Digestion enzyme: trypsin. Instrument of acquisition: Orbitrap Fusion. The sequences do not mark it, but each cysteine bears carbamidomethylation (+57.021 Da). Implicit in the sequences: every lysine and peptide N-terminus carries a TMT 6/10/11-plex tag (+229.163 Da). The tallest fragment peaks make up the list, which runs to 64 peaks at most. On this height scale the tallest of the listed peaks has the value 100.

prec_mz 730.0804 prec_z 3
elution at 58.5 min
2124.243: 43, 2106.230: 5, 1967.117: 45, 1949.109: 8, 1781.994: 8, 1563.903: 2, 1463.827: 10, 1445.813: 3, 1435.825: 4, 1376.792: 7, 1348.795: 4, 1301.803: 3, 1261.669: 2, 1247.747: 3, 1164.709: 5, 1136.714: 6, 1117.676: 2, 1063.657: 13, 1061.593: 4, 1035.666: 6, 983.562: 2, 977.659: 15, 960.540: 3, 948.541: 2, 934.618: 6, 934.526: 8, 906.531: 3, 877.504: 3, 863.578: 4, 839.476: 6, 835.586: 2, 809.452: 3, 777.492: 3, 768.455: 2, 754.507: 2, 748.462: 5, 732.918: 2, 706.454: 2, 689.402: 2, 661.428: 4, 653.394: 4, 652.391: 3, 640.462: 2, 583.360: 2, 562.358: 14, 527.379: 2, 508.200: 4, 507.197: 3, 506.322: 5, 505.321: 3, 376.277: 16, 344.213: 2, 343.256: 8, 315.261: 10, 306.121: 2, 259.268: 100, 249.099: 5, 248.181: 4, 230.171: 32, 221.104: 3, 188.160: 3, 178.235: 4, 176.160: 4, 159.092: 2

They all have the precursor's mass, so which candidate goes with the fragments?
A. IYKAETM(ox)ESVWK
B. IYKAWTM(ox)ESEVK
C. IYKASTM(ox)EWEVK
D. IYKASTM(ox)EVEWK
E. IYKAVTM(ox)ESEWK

Choice A, IYKAETM(ox)ESVWK.

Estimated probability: 99%
Peak assignments:
* 159.092 = immonium W
* 230.171 = whole tag
* 315.261 = a1
* 343.256 = b1
* 376.277 = y1
* 506.322 = b2
* 562.358 = y2
* 661.428 = y3
* 748.462 = y4
* 835.586 = a3
* 863.578 = b3
* 877.504 = y5
* 934.618 = b4
* 960.540 = y6-CH4SO
* 1035.666 = a5
* 1061.593 = y7-CH4SO
* 1063.657 = b5
* 1136.714 = a6
* 1164.709 = b6
* 1247.747 = b7-CH4SO
* 1261.669 = y9-CH4SO
* 1376.792 = b8-CH4SO
* 1463.827 = b9-CH4SO
* 1781.994 = y11-CH4SO